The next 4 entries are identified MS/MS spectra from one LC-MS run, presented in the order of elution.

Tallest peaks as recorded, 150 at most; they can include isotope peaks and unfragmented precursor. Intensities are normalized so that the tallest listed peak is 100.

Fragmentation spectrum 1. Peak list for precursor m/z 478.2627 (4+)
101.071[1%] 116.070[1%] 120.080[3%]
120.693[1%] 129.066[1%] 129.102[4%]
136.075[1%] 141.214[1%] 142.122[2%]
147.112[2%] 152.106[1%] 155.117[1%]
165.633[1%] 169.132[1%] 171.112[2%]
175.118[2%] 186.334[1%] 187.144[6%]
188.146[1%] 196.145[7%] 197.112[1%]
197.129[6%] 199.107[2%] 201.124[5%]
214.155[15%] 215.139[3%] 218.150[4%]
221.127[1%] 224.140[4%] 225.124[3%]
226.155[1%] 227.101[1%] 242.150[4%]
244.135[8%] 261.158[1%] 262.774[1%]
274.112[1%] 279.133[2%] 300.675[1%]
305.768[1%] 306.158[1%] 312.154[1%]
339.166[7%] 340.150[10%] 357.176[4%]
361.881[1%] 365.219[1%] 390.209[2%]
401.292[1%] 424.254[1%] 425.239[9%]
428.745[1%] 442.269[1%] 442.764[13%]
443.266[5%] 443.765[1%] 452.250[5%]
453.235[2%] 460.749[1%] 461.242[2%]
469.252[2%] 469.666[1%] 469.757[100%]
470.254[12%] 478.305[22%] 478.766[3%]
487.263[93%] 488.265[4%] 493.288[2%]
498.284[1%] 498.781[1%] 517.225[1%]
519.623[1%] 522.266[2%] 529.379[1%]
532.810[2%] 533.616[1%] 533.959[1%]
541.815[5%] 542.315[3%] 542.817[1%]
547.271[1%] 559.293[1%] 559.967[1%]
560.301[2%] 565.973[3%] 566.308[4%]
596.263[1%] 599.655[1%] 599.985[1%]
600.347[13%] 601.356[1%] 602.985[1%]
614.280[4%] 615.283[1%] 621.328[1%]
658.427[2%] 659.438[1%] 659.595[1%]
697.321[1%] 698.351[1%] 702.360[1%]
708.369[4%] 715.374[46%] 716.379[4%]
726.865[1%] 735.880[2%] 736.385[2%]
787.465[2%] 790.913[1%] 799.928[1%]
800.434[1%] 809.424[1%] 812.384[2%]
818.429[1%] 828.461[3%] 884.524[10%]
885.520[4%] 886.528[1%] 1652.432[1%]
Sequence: ITPKGESDPTPEEKLLR (confidence 90%)
Peak annotations: 175.118 is y1, 401.292 is y3, 529.379 is y4, 658.427 is y5, 787.465 is y6, 884.524 is y7, 442.764 is y7++, 493.288 is y8++, 541.815 is y9++, 735.880 is y13++, 799.928 is y14++, 533.616 is y14+++, 565.973 is y15+++, 599.655 is y16+++, 215.139 is b2, 532.810 is y9-H2O++, 698.351 is y12-H2O++, 726.865 is y13-H2O++, 790.913 is y14-H2O++, 197.129 is b2-H2O, 187.144 is a2, 188.146 is a2 isotope, 443.266 is y7++ isotope, 443.765 is y7++ 2nd isotope, 542.315 is y9++ isotope, 542.817 is y9++ 2nd isotope, 566.308 is y15+++ isotope, 599.985 is y16+++ isotope, 736.385 is y13++ isotope, 800.434 is y14++ isotope, 885.520 is y7 isotope, 886.528 is y7 2nd isotope
Further peaks fit a co-eluting peptide: QIDIPTNR/2 at m/z 478.76, with 242.150 is b2, 357.176 is b3, 390.209 is y3, 487.263 is y4, 600.347 is y5, 715.374 is y6, 828.461 is y7

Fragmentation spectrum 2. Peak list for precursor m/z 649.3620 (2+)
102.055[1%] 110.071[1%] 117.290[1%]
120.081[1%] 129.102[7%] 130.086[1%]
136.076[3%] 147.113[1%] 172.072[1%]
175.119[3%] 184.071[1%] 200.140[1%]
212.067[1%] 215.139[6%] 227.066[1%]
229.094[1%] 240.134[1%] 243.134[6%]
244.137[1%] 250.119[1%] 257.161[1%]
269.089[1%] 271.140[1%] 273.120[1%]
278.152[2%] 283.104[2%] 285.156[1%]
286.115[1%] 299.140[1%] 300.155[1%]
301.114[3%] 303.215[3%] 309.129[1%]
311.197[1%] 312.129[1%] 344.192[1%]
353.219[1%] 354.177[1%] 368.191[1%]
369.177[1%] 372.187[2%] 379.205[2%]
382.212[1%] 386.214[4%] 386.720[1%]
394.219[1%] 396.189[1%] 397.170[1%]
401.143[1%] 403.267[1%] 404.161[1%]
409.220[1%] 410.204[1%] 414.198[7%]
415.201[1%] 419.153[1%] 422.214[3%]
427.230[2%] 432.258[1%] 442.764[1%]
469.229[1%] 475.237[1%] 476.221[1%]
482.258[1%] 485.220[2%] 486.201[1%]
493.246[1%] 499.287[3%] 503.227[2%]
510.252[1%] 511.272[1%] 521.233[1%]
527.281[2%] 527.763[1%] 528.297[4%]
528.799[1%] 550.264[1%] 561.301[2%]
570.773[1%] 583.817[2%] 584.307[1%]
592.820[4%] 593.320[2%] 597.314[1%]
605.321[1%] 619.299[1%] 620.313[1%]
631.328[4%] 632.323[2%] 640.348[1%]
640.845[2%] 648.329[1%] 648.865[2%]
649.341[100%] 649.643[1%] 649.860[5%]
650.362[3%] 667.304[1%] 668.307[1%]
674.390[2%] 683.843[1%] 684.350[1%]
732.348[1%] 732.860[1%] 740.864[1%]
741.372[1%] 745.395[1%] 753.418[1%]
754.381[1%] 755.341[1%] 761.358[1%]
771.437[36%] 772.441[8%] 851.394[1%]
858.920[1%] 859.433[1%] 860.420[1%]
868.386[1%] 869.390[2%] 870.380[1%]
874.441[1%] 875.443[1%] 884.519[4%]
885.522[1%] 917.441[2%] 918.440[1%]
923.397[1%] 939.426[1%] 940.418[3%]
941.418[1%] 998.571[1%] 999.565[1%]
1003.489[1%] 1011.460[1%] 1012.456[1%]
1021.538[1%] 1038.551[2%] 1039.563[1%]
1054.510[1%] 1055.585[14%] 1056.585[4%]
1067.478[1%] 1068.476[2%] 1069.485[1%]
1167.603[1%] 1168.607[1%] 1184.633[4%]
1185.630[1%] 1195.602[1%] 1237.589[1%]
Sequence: IEGNLPLEEKR (confidence 99%)
Peak annotations: 175.119 is y1, 303.215 is y2, 432.258 is y3, 561.301 is y4, 674.390 is y5, 771.437 is y6, 884.519 is y7, 442.764 is y7++, 998.571 is y8, 1055.585 is y9, 528.297 is y9++, 1184.633 is y10, 592.820 is y10++, 243.134 is b2, 300.155 is b3, 414.198 is b4, 527.281 is b5, 753.418 is y6-H2O, 1038.551 is y9-NH3, 1167.603 is y10-NH3, 583.817 is y10-H2O++, 584.307 is y10-NH3++, 396.189 is b4-H2O, 397.170 is b4-NH3, 510.252 is b5-NH3, 215.139 is a2, 499.287 is a5, 640.348 is parent-H2O++, 640.845 is parent-NH3++, 172.072 is internal-GN, 283.104 is internal-EGN-H2O, 285.156 is internal-GNL, 301.114 is internal-EGN, 469.229 is internal-PLEE, 102.055 is E immonium, 244.137 is b2 isotope, 415.201 is b4 isotope, 528.799 is y9++ isotope, 593.320 is y10++ isotope, 772.441 is y6 isotope, 885.522 is y7 isotope, 1039.563 is y9-NH3 isotope, 1056.585 is y9 isotope, 1168.607 is y10-NH3 isotope, 1185.630 is y10 isotope

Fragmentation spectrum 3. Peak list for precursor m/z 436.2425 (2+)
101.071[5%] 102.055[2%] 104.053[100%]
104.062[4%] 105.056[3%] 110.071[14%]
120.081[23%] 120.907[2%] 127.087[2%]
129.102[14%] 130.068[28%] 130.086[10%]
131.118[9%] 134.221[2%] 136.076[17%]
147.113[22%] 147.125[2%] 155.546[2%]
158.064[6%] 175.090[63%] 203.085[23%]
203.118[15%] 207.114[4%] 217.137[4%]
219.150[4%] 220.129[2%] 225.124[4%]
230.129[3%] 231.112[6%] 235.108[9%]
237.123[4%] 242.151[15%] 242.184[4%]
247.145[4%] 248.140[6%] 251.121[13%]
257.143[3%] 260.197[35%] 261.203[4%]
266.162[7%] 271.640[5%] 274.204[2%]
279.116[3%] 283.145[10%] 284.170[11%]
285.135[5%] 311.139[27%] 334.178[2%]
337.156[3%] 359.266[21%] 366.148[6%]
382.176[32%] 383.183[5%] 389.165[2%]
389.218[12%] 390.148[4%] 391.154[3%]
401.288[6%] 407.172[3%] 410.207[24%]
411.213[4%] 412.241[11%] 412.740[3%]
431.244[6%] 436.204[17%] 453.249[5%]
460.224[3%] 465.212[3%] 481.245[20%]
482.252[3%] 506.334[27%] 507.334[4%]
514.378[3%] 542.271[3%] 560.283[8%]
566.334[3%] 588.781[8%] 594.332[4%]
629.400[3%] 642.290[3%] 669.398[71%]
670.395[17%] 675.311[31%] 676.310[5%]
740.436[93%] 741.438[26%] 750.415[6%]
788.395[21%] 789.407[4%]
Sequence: MAYFVLK (confidence 99%)
Peak annotations: 147.113 is y1, 260.197 is y2, 359.266 is y3, 506.334 is y4, 669.398 is y5, 740.436 is y6, 203.085 is b2, 366.148 is b3, 129.102 is y1-H2O, 130.086 is y1-NH3, 242.184 is y2-H2O, 175.090 is a2, 207.114 is internal-AY-CO, 219.150 is internal-FV-CO, 235.108 is internal-AY, 247.145 is internal-FV, 283.145 is internal-YF-CO, 311.139 is internal-YF, 382.176 is internal-AYF, 410.207 is internal-YFV, 481.245 is internal-AYFV, 104.053 is M immonium, 120.081 is F immonium, 136.076 is Y immonium, 105.056 is M immonium isotope, 261.203 is y2 isotope, 383.183 is internal-AYF isotope, 411.213 is internal-YFV isotope, 482.252 is internal-AYFV isotope, 507.334 is y4 isotope, 741.438 is y6 isotope
Further peaks fit a co-eluting peptide: IQFMIDEFHK/3 at m/z 436.55, with 242.151 is b2, 284.170 is y2, 389.218 is b3, 431.244 is y3, 560.283 is y4, 675.311 is y5, 788.395 is y6

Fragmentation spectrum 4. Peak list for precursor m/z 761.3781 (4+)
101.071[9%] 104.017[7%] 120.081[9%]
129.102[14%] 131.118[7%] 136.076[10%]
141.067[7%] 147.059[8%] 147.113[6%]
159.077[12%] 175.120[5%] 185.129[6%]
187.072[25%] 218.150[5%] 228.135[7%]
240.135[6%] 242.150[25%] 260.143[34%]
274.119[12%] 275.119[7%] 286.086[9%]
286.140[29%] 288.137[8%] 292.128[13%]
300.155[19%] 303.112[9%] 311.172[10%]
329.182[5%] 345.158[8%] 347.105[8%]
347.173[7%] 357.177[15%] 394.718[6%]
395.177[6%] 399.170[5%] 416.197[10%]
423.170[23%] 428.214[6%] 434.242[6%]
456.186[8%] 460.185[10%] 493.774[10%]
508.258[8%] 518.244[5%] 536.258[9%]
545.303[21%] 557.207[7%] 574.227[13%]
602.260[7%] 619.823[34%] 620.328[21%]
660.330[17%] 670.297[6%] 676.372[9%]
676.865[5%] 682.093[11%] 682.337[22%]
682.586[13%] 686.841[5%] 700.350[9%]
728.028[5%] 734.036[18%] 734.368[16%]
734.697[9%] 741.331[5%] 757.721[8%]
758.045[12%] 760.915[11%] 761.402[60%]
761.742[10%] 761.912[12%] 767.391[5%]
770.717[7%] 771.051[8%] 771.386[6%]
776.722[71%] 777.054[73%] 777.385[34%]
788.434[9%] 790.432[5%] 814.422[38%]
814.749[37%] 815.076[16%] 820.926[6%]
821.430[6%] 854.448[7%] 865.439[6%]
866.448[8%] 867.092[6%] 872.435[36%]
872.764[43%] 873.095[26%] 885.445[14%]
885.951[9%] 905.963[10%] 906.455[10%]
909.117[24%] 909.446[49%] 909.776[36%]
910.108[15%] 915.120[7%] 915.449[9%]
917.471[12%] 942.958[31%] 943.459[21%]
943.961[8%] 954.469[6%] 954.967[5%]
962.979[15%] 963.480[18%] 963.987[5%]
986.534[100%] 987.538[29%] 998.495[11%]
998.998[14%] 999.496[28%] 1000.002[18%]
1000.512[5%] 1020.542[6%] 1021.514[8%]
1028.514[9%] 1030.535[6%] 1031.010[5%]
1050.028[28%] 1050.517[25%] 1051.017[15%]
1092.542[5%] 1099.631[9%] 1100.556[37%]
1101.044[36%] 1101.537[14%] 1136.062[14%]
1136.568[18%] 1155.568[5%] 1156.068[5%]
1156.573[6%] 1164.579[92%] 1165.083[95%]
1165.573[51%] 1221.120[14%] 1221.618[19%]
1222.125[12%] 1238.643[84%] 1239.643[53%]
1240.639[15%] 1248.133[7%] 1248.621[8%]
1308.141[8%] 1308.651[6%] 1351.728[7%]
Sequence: GEIQC[+71.0371]IGATTLDEYRQYIEKDGALER (confidence 90%)
Peak annotations: 175.120 is y1, 545.303 is y5, 660.330 is y6, 788.434 is y7, 394.718 is y7++, 917.471 is y8, 820.926 is y13++, 885.445 is y14++, 942.958 is y15++, 999.496 is y16++, 1050.028 is y17++, 700.350 is y17+++, 1100.556 is y18++, 734.036 is y18+++, 1136.062 is y19++, 757.721 is y19+++, 1164.579 is y20++, 776.722 is y20+++, 1221.120 is y21++, 814.422 is y21+++, 1308.141 is y22++, 872.435 is y22+++, 915.120 is y23+++, 187.072 is b2, 300.155 is b3, 428.214 is b4, 602.260 is b5, 1155.568 is y20-H2O++, 159.077 is a2, 242.150 is internal-IGA, 345.158 is internal-C[+71.0371]IG, 357.177 is internal-DGAL, 416.197 is internal-IQC[+71.0371], 101.071 is Q immonium, 136.076 is Y immonium, 734.368 is y18+++ isotope, 734.697 is y18+++ 2nd isotope, 777.054 is y20+++ isotope, 777.385 is y20+++ 2nd isotope, 821.430 is y13++ isotope, 872.764 is y22+++ isotope, 873.095 is y22+++ 2nd isotope, 885.951 is y14++ isotope, 915.449 is y23+++ isotope, 943.459 is y15++ isotope, 943.961 is y15++ 2nd isotope, 1000.002 is y16++ isotope, 1000.512 is y16++ 2nd isotope, 1136.568 is y19++ isotope, 1156.068 is y20-H2O++ isotope, 1156.573 is y20-H2O++ 2nd isotope, 1165.083 is y20++ isotope, 1221.618 is y21++ isotope, 1222.125 is y21++ 2nd isotope, 1308.651 is y22++ isotope

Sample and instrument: Species listed for the study: Cellulophaga lytica and Pseudosulfitobacter pseudonitzschiae. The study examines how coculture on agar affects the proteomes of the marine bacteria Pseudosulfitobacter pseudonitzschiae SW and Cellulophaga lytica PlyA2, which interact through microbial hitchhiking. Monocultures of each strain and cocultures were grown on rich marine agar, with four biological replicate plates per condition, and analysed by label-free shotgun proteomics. The sample: material: cells from agar colonies; medium: RMAR agar (1.2% agar). Digestion enzyme: trypsin. MS/MS on Orbitrap Exploris 480, fragmentation by HCD.